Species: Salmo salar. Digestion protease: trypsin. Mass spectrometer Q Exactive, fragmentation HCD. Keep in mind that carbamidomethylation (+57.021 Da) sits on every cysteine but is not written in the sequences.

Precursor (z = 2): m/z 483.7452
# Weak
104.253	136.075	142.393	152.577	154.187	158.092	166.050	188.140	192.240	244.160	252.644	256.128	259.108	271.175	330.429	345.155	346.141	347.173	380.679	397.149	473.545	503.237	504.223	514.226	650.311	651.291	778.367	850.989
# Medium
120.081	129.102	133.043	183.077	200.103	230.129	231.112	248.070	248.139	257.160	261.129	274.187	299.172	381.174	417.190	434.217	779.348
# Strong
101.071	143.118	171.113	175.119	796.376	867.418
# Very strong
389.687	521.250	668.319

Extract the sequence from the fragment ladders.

The 2+ precursor ion, m/z 483.7452, has neutral mass 965.476 Da.

y series read C-terminus first; origin at water plus a proton (19.018):
y1 175.119: +156.101 = R
y2 274.187: +99.068 = V
y3 434.217: +160.030 = C(+57.02)
y4 521.250: +87.033 = S
y5 668.319: +147.069 = F
y6 796.376: +128.057 = Q
y7 867.418: +71.042 = A
Last y -> MH+ (whole peptide): 99.07 = V

b series, reading in from the N-terminus, initial value a proton (1.007):
b2 171.113: +170.106 = a mass that would fit A + V, or G + L/I
b3 299.172: +128.059 = Q

Spectrum assigned to VAQFSCVR (calc. 965.475 Da).

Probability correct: 0.99
Peak identities: 668.319 [y5], 521.250 [y4], 389.687 [y6-H2O^2], 143.118 [a2], 796.376 [y6], 101.071 [imm Q], 171.113 [b2], 175.119 [y1], 867.418 [y7], 779.348 [y6-NH3], 200.103 [int. AQ], 274.187 [y2], 120.081 [imm F], 434.217 [y3], 299.172 [b3], 261.129 [y4^2], 417.190 [y3-NH3], 133.043 [imm C(cam)], 248.070 [int. SC], 257.160 [y2-NH3], 651.291 [y5-NH3], 778.367 [y6-H2O], 158.092 [y1-NH3], 504.223 [y4-NH3], 347.173 [int. AQF], 503.237 [y4-H2O], 271.175 [a3], 650.311 [y5-H2O]